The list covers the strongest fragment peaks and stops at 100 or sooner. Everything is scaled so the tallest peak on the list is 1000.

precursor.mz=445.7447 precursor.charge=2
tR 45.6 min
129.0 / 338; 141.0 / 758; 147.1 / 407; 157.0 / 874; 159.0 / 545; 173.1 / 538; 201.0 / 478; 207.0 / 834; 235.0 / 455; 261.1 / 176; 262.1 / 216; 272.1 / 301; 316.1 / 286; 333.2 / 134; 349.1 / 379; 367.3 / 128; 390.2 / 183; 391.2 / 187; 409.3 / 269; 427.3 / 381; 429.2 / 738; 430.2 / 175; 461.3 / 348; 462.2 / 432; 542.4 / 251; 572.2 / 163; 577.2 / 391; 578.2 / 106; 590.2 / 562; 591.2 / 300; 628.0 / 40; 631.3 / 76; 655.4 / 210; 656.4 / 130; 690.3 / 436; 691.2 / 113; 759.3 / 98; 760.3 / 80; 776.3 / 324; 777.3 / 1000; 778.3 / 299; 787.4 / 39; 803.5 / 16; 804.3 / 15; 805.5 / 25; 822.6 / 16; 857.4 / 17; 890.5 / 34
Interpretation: LSIDLSDK
Estimated probability: 99%
Not ruled out: none found
PTMs: none
Precursor mass error: -0.9 ppm
Taxon: Mus musculus
Stretches of unproven order: none
Peak annotations: 129.0 [y1-H2O], 147.1 [y1], 173.1 [a2], 201.0 [b2], 262.1 [y2], 349.1 [y3], 429.2 [b4], 430.2 [b4 13C], 462.2 [y4], 542.4 [b5], 577.2 [y5], 578.2 [y5 13C], 690.3 [y6], 691.2 [y6 13C], 759.3 [y7-H2O], 777.3 [y7], 778.3 [y7 13C]

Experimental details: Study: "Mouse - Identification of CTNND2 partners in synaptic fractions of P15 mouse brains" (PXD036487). The sample material stems from Mus musculus. Sample details: strain: Swiss; material: brain synaptic membrane fraction; time: postnatal day 15. Digested with trypsin. The measurements used Orbitrap Fusion as the mass spectrometer and HCD for fragmentation. Fragment tolerance: 0.5 m/z.